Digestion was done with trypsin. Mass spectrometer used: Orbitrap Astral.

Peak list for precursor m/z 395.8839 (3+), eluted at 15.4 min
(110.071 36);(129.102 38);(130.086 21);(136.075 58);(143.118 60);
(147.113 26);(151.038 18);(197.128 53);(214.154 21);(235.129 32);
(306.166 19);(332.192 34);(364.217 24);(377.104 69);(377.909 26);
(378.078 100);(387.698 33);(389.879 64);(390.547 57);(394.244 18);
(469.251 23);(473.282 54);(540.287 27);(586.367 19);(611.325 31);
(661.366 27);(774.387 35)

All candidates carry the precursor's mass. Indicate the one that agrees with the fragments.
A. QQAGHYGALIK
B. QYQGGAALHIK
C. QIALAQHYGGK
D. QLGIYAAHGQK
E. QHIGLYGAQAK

The answer is D. Compare the matched b and y ions: 1 for A, 1 for B, 1 for C, 9 for D and 1 for E.

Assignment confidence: secure
What each peak is:
mz,ion
110.071,Imm-H
129.102,y1-H2O
130.086,y1-NH3
136.075,Imm-Y
147.113,y1
214.154,a2
235.129,y4++
306.166,y6++
332.192,y3
387.698,y7++
389.879,prec-H2O+++
394.244,b4-H2O
469.251,y4
540.287,y5
611.325,y6
774.387,y7